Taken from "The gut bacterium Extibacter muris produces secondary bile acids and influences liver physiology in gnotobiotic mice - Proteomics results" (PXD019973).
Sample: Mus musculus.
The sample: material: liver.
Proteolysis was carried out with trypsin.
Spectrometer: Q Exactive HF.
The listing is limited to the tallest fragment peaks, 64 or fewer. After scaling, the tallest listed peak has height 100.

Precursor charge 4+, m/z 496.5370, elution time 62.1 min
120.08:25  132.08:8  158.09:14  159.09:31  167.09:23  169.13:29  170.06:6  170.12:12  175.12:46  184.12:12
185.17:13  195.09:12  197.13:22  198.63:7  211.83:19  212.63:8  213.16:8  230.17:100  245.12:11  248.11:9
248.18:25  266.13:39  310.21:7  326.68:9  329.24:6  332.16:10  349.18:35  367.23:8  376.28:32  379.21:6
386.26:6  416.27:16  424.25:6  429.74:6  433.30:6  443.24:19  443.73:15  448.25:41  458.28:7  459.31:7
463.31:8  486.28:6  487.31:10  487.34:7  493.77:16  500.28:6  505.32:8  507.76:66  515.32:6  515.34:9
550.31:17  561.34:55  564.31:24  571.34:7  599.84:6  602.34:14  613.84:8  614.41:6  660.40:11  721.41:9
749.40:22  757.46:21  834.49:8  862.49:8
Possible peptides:
* AGHFDK[TMT6plex]EIVPVLVSSR	secure
Elemental formula: C87[13C]4H148N23[15N]O25; Mass error: +1.9 ppm; Explained intensity: 65%; Backbone bonds with an ion: 10 of 15; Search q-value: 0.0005; Order not fixed by the main ion series: A1-H3, F4-K6
What each peak is:
120.08:25[immonium F]  132.08:8[?]  158.09:14[y1-NH3]  159.09:31[?]  167.09:23[internal-GH-CO]  169.13:29[internal-VP-CO]  170.06:6[?]  170.12:12[?]  175.12:46[y1]  184.12:12[?]
185.17:13[internal-IV-CO]  195.09:12[internal-GH]  197.13:22[internal-VP]  198.63:7[?]  211.83:19[?]  212.63:8[?]  213.16:8[internal-IV]  230.17:100[tag ion]  245.12:11[y2-NH3]  248.11:9[b3-H2O]
248.18:25[?]  266.13:39[b3]  310.21:7[internal-IVP]  326.68:9[?]  329.24:6[?]  332.16:10[y3-NH3]  349.18:35[y3]  367.23:8[?]  376.28:32[?]  379.21:6[?]
386.26:6[?]  416.27:16[?]  424.25:6[?]  429.74:6[?]  433.30:6[?]  443.24:19[b6 2+]  443.73:15[?]  448.25:41[y4]  458.28:7[?]  459.31:7[internal-K[TMT6plex]E-CO]
463.31:8[?]  486.28:6[?]  487.31:10[internal-K[TMT6plex]E]  487.34:7[?]  493.77:16[?]  500.28:6[?]  505.32:8[?]  507.76:66[b7 2+]  515.32:6[?]  515.34:9[?]
550.31:17[?]  561.34:55[y5]  564.31:24[b8 2+]  571.34:7[?]  599.84:6[?]  602.34:14[internal-DK[TMT6plex]E]  613.84:8[b9 2+]  614.41:6[?]  660.40:11[y6]  721.41:9[?]
749.40:22[internal-FDK[TMT6plex]E]  757.46:21[y7]  834.49:8[?]  862.49:8[?]